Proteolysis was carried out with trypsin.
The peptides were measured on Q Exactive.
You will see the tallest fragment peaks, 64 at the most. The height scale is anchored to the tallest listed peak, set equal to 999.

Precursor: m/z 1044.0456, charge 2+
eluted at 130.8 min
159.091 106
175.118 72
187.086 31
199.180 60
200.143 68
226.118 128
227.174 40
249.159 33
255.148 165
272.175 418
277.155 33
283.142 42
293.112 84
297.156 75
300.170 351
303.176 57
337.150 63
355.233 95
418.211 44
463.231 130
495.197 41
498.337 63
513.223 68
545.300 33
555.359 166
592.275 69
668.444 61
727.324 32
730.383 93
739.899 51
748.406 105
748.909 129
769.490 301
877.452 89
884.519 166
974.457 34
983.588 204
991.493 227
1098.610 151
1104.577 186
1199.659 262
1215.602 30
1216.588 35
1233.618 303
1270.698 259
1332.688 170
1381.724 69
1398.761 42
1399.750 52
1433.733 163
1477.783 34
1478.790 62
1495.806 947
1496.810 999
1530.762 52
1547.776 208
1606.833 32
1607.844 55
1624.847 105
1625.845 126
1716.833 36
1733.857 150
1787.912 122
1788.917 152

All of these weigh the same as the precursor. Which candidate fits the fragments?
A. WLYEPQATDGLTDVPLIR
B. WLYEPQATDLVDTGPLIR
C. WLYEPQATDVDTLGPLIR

(C)

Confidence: secure
Identified fragments:
159.091: immonium W
175.118: y1
226.118: internal PQ
249.159: internal LY-CO
272.175: a2
277.155: internal LY
293.112: internal YE
297.156: internal PQA
300.170: b2
463.231: b3
498.337: y4
555.359: y5
592.275: b4
668.444: y6
739.899: y14-NH3(2+)
748.406: y14(2+)
748.909: y14(2+) 13C
769.490: y7
884.519: y8
983.588: y9
1098.610: y10
1199.659: y11
1270.698: y12
1381.724: y13-NH3
1398.761: y13
1477.783: y14-H2O
1478.790: y14-NH3
1495.806: y14
1496.810: y14 13C
1606.833: y15-H2O
1607.844: y15-H2O 13C
1624.847: y15
1625.845: y15 13C
1787.912: y16
1788.917: y16 13C
Probable co-eluting peptide: LIQWNTVEINFGQLEQR (2+, m/z 1044.55): b2 227.174, y2 303.176, b3 355.233, y4 545.300, y6 730.383, y7 877.452, y8 991.493, y9 1104.577, y10 1233.618, y11 1332.688, y12 1433.733, y13 1547.776, y14 1733.857